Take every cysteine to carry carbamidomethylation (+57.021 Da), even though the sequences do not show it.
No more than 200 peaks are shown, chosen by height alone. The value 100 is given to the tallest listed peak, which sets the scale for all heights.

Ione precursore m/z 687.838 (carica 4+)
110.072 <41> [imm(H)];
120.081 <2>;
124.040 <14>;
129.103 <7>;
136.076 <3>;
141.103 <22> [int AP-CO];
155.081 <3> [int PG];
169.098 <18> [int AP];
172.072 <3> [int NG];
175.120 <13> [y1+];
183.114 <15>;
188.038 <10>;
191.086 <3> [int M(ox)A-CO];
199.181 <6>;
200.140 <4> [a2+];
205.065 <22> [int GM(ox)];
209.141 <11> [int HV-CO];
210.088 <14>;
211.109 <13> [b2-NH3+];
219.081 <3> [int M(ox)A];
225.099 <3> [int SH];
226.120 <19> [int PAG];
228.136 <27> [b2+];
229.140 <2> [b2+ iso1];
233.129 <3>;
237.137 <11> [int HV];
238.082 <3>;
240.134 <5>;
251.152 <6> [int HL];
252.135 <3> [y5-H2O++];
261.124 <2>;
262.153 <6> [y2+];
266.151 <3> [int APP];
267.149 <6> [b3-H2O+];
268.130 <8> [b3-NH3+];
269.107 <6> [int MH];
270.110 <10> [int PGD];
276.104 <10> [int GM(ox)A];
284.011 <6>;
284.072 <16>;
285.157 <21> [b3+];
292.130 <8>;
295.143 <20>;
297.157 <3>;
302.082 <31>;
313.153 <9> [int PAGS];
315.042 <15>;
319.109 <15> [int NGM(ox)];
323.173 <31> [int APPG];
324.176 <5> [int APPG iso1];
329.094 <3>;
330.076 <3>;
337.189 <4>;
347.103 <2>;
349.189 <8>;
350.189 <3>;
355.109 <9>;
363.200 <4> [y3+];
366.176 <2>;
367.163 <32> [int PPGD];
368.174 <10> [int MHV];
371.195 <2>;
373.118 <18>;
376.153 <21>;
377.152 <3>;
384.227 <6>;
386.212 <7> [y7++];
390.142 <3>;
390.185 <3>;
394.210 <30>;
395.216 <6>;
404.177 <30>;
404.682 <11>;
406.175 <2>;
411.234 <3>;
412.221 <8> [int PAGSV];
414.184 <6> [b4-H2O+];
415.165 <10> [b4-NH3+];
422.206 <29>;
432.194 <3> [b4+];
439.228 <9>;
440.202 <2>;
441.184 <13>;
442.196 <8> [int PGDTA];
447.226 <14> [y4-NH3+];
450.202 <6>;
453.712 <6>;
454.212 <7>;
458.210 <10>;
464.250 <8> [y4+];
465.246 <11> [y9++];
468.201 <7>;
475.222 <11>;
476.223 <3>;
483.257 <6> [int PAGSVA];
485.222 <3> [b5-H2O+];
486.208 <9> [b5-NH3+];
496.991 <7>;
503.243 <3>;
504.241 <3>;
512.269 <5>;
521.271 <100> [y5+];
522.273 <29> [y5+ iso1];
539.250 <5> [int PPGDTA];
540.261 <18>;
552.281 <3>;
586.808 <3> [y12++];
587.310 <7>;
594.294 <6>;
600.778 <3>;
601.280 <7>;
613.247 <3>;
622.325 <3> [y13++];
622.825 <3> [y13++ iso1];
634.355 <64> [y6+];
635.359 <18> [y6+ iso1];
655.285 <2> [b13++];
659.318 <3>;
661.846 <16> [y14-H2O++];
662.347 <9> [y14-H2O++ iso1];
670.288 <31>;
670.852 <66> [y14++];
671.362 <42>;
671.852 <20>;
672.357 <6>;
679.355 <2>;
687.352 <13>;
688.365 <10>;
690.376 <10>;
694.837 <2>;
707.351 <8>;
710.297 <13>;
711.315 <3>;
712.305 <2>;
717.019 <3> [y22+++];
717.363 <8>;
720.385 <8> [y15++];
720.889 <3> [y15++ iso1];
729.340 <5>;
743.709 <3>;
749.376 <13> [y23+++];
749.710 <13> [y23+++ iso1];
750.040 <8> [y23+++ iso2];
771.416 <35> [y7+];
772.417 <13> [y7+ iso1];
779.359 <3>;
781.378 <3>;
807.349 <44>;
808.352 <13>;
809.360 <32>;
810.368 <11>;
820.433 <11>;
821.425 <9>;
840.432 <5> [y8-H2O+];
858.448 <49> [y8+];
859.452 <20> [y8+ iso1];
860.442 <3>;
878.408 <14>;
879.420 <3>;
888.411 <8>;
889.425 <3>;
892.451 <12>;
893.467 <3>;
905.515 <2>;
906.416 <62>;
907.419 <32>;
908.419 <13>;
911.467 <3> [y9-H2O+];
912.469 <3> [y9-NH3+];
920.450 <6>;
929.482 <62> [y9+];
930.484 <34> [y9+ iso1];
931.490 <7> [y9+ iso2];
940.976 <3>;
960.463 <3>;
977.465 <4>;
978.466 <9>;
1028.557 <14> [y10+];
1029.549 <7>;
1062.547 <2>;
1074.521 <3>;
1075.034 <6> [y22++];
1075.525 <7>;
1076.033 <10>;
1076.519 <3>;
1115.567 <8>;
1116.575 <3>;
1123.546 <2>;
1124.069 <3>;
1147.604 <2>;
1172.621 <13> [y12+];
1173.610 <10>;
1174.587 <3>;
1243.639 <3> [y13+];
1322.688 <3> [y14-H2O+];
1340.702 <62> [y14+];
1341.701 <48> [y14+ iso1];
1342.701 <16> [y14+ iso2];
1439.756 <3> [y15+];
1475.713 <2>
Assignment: LNGM(ox)APPGDTAMHVPAGSVASHLGTTSR (0.95)
Modified residues: oxidation on M4
Calculated monoisotopic mass: 2747.3119 Da
Bond coverage: 19 of 27
Precursor neutral mass: 2747.323 Da
Order not fixed by the main ion series: L1-N2, P7-H13, G17-S18

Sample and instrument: Organism of origin: Homo sapiens. For these spectra the fragmentation method was HCD.